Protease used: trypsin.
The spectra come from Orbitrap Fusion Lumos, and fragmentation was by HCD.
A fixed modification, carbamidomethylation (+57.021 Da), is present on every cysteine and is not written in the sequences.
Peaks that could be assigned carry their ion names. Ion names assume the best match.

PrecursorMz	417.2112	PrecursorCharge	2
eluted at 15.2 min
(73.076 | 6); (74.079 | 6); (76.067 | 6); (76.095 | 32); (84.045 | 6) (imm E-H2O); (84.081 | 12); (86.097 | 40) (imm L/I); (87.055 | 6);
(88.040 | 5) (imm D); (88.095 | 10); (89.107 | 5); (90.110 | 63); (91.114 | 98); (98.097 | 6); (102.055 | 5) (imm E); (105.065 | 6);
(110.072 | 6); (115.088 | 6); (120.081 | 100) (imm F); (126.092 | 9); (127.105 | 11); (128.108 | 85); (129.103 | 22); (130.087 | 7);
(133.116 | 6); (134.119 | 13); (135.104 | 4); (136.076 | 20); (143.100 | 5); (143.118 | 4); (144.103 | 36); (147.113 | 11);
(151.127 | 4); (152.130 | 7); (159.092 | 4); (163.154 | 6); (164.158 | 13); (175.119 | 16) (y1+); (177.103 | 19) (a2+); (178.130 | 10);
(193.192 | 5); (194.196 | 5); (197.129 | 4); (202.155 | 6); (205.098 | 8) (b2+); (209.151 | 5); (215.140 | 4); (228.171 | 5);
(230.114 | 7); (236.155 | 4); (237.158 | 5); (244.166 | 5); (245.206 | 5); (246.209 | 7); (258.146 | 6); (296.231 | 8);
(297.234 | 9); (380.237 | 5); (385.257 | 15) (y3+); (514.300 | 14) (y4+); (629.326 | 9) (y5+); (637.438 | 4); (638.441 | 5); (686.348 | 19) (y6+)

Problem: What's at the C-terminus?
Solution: That is arginine (R).

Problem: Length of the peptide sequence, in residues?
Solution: Residue count: 7.

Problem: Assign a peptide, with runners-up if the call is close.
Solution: FGDEPIR [fairly high]